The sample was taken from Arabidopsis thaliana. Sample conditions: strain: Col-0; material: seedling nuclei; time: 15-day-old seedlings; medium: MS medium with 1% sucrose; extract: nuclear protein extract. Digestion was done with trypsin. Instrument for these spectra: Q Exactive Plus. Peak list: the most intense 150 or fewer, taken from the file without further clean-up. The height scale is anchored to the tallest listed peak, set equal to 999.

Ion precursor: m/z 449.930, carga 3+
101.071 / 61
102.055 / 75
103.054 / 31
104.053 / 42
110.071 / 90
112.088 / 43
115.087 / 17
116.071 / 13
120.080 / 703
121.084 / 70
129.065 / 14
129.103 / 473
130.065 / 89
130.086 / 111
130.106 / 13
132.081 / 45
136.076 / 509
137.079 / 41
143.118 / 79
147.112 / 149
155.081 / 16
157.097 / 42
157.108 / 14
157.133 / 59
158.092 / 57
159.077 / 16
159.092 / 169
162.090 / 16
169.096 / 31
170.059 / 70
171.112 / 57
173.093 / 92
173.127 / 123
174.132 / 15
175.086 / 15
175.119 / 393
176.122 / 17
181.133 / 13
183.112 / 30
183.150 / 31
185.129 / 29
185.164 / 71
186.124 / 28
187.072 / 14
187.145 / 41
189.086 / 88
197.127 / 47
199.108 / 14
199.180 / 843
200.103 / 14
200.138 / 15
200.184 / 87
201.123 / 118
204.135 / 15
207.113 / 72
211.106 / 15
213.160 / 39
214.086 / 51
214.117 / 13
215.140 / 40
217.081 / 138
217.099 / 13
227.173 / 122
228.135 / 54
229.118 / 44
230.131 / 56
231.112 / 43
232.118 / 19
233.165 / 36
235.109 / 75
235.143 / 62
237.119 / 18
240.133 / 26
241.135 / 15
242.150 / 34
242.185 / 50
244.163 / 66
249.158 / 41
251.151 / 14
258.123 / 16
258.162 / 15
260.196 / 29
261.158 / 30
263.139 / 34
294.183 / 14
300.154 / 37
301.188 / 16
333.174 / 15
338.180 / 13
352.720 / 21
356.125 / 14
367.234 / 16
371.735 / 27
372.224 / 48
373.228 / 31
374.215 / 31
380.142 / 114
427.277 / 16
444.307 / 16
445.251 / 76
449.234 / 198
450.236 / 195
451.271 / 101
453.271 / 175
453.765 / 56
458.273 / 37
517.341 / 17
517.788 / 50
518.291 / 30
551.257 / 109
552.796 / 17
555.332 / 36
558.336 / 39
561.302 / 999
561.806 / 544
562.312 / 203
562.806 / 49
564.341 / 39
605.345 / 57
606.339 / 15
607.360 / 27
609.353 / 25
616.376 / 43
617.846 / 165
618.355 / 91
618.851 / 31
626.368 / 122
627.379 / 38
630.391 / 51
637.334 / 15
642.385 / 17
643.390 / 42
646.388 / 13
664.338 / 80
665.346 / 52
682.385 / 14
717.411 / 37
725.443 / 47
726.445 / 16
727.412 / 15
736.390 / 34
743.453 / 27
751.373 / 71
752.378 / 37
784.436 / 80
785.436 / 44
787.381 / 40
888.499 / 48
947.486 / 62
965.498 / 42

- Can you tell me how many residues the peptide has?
  It contains 11 residues.

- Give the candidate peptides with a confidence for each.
  LISEYVAQLRR
ID confidence: very high, 99%

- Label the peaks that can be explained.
  immonium Q 101.071 | immonium E 102.055 | immonium R-NH3 112.088 | immonium Y 136.076 | immonium Y iso1 137.079 | y1-H2O 157.108 | y1-NH3 158.092 | y1 175.119 | y1 iso1 176.122 | a2 199.180 | a2 iso1 200.184 | b2 227.173 | y6^2 371.735 | internal SEY 380.142 | y3-NH3 427.277 | y3 444.307 | y7^2 453.271 | y8^2 517.788 | y8^2 iso1 518.291 | y9-NH3^2 552.796 | y4-NH3 555.332 | y9^2 561.302 | y9^2 iso1 561.806 | y9^2 iso2 562.312 | y10^2 617.846 | y5-NH3 626.368 | y5 643.390 | y6-NH3 725.443 | y6-NH3 iso1 726.445 | y7-NH3 888.499

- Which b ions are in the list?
  b2.

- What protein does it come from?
  Ferritin-4, chloroplastic (FER4, Q9S756), residues 232 to 242 (not unique: other genes encoding it, 2).